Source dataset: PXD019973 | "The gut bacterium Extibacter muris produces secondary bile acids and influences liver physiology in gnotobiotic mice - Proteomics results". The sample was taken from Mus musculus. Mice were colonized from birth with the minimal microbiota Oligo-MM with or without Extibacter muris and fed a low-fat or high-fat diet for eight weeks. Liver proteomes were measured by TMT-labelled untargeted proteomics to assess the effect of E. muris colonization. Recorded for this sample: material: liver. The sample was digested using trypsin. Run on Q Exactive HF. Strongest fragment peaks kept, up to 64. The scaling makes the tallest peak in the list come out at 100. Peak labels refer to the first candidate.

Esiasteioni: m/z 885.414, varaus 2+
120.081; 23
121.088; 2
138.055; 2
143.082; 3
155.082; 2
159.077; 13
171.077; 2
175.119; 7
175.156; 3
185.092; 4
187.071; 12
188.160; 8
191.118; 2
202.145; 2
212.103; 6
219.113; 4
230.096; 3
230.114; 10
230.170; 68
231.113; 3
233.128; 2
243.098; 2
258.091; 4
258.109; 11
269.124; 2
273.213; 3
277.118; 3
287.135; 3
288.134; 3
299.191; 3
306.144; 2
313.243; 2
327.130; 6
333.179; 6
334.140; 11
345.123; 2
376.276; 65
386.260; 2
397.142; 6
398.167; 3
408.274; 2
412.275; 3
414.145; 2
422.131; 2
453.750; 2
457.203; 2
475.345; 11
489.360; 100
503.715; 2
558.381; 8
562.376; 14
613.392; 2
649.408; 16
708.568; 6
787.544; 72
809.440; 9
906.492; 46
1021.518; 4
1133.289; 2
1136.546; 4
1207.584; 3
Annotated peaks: 376.276 y1, 475.345 y2, 562.376 y3, 649.408 y4, 809.440 y5, 906.492 y6, 1021.518 y7, 1136.546 y8, 1207.584 y9, 159.077 b2, 230.114 b3, 287.135 b4, 212.103 b3-H2O, 269.124 b4-H2O, 398.167 b5-H2O, 258.109 AGE internal, 334.140 GEF internal, 345.123 PC[Carbamidomethyl]S internal, 120.081 immonium F, 230.170 whole tag
Putative peptide: SAAGEFADDPC[Carbamidomethyl]SSVK[TMT6plex], secure
Elemental formula: C71[13C]4H117N18[15N]O28S
Matched intensity: 51%
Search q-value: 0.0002
From protein: Catenin alpha-1 (Ctnna1, P26231)
Organism: Mus musculus
Neutral mass: 1768.813 Da
Residues whose order the peaks leave open: S1-A2, E5-F6